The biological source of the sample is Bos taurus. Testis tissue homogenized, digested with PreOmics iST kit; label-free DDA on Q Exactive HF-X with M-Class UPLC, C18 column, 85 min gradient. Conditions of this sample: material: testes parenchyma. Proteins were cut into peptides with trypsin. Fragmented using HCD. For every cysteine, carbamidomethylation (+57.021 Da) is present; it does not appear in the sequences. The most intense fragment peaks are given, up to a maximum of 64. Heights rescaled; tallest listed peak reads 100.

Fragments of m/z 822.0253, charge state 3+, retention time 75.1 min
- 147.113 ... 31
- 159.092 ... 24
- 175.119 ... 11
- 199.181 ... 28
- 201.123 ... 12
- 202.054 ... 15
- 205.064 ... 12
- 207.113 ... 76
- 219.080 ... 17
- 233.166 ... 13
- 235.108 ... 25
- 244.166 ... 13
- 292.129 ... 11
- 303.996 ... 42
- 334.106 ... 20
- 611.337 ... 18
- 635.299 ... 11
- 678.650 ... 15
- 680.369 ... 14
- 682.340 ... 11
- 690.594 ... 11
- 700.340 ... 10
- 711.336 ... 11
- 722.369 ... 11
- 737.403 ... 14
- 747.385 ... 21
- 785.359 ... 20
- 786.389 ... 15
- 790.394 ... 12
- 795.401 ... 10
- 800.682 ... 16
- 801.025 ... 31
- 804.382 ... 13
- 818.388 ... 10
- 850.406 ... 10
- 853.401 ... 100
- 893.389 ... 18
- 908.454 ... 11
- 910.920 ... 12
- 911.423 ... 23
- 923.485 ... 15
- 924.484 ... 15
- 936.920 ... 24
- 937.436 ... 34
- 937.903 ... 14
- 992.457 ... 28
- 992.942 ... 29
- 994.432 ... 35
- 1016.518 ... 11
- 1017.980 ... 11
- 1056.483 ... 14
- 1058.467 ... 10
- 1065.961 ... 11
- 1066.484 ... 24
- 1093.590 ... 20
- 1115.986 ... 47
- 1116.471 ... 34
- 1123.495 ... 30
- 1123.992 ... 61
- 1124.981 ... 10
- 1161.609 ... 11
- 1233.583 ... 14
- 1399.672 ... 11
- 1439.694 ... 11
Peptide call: AM[Oxidation]DFYDPERHDEFDFISGTR
Certainty: fairly high, 90%
Also possible: n/a
PTMs: oxidation on M2 | Monoisotopic mass: 2463.0437 Da | Bonds covered: 8 of 19 | Source protein: 3'-phosphoadenosine 5'-phosphosulfate synthase 2 (PAPSS2, A0AAA9SQ55) | Species: Bos taurus | Measured neutral mass: 2463.054 Da
What each peak is:
- 147.113 ... 31 unassigned
- 159.092 ... 24 unassigned
- 175.119 ... 11 y1
- 199.181 ... 28 unassigned
- 201.123 ... 12 unassigned
- 202.054 ... 15 unassigned
- 205.064 ... 12 unassigned
- 207.113 ... 76 unassigned
- 219.080 ... 17 b2
- 233.166 ... 13 unassigned
- 235.108 ... 25 unassigned
- 244.166 ... 13 unassigned
- 292.129 ... 11 unassigned
- 303.996 ... 42 unassigned
- 334.106 ... 20 b3
- 611.337 ... 18 unassigned
- 635.299 ... 11 unassigned
- 678.650 ... 15 unassigned
- 680.369 ... 14 y6
- 682.340 ... 11 unassigned
- 690.594 ... 11 unassigned
- 700.340 ... 10 unassigned
- 711.336 ... 11 unassigned
- 722.369 ... 11 unassigned
- 737.403 ... 14 unassigned
- 747.385 ... 21 unassigned
- 785.359 ... 20 unassigned
- 786.389 ... 15 unassigned
- 790.394 ... 12 unassigned
- 795.401 ... 10 y7
- 800.682 ... 16 unassigned
- 801.025 ... 31 unassigned
- 804.382 ... 13 unassigned
- 818.388 ... 10 unassigned
- 850.406 ... 10 unassigned
- 853.401 ... 100 y14²⁺
- 893.389 ... 18 unassigned
- 908.454 ... 11 unassigned
- 910.920 ... 12 y15²⁺
- 911.423 ... 23 y15²⁺ isotope
- 923.485 ... 15 unassigned
- 924.484 ... 15 unassigned
- 936.920 ... 24 unassigned
- 937.436 ... 34 unassigned
- 937.903 ... 14 unassigned
- 992.457 ... 28 y16²⁺
- 992.942 ... 29 unassigned
- 994.432 ... 35 unassigned
- 1016.518 ... 11 unassigned
- 1017.980 ... 11 unassigned
- 1056.483 ... 14 unassigned
- 1058.467 ... 10 unassigned
- 1065.961 ... 11 y17²⁺
- 1066.484 ... 24 unassigned
- 1093.590 ... 20 unassigned
- 1115.986 ... 47 unassigned
- 1116.471 ... 34 unassigned
- 1123.495 ... 30 y18²⁺
- 1123.992 ... 61 y18²⁺ isotope
- 1124.981 ... 10 unassigned
- 1161.609 ... 11 unassigned
- 1233.583 ... 14 unassigned
- 1399.672 ... 11 unassigned
- 1439.694 ... 11 unassigned